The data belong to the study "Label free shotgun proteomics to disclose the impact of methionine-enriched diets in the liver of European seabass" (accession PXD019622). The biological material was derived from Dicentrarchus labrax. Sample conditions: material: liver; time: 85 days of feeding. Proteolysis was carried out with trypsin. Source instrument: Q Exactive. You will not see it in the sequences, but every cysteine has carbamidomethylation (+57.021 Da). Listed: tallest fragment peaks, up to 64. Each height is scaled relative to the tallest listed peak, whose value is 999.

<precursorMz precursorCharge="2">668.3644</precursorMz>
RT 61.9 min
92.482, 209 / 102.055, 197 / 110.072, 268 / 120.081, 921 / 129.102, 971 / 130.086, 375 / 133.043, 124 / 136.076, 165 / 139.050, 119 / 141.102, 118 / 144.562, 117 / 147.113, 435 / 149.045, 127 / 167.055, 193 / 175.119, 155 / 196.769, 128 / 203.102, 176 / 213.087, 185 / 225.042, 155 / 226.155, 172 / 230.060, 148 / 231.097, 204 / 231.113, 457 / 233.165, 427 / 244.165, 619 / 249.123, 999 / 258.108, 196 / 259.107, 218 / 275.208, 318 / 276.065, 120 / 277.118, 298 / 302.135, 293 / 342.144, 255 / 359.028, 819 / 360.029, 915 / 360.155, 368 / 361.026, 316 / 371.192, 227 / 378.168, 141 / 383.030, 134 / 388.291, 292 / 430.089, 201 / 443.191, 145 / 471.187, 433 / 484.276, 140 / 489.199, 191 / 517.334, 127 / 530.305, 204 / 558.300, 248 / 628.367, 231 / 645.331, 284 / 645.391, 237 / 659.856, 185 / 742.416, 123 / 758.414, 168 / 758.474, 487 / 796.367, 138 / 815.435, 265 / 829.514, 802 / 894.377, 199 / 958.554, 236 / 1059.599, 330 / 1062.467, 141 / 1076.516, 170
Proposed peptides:
- EFTEALQELKK: 0.99
Formula: C60H98N14O20
Theoretical neutral mass: 1334.7082 Da
Precursor error: +4.5 ppm
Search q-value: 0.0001
Protein: MacroH2A.1 histone (LOC127364742, A0A8C4ESS2)
Order not shown by the fragments: E1-F2
Annotated peaks: 102.055 is a1, 120.081 is imm F, 129.102 is y1-H2O, 130.086 is y1-NH3, 147.113 is y1, 203.102 is internal TE-CO, 213.087 is internal TE-H2O, 231.097 is internal TE, 249.123 is a2, 258.108 is internal QE, 259.107 is b2-H2O, 275.208 is y2, 277.118 is b2, 302.135 is internal TEA, 360.155 is b3-H2O, 371.192 is internal LQE, 378.168 is b3, 388.291 is y3, 484.276 is internal LQEL, 489.199 is b4-H2O, 517.334 is y4, 530.305 is y9 2+, 628.367 is y5-NH3, 645.391 is y5, 758.474 is y6, 829.514 is y7, 958.554 is y8, 1059.599 is y9